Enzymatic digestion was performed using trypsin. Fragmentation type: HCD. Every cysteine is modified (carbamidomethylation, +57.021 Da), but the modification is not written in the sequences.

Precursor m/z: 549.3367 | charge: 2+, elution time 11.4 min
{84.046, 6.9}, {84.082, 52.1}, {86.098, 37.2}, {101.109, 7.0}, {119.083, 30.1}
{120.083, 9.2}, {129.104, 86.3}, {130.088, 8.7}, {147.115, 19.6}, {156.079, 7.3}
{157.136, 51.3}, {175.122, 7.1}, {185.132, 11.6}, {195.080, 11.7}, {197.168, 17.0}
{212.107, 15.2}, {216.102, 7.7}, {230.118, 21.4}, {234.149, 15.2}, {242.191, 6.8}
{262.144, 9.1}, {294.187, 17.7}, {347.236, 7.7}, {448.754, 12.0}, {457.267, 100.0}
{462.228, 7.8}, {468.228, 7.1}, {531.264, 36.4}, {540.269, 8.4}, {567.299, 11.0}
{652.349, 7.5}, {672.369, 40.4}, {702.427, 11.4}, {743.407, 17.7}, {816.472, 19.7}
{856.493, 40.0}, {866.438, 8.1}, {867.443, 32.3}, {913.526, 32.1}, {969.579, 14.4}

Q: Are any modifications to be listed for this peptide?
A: No, none.

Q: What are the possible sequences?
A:
#1 KILAPLAEDK 99%

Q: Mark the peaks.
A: 84.046 immonium E-H2O, 84.082 immonium K-NH3, 86.098 immonium L/I, 101.109 a1, 129.104 y1-H2O, 130.088 y1-NH3, 147.115 y1, 242.191 b2, 262.144 y2, 462.228 y4, 672.369 y6, 743.407 y7, 856.493 y8, 969.579 y9

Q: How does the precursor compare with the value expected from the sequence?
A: The mass error is +8.8 ppm, as the calculated m/z is 549.3319.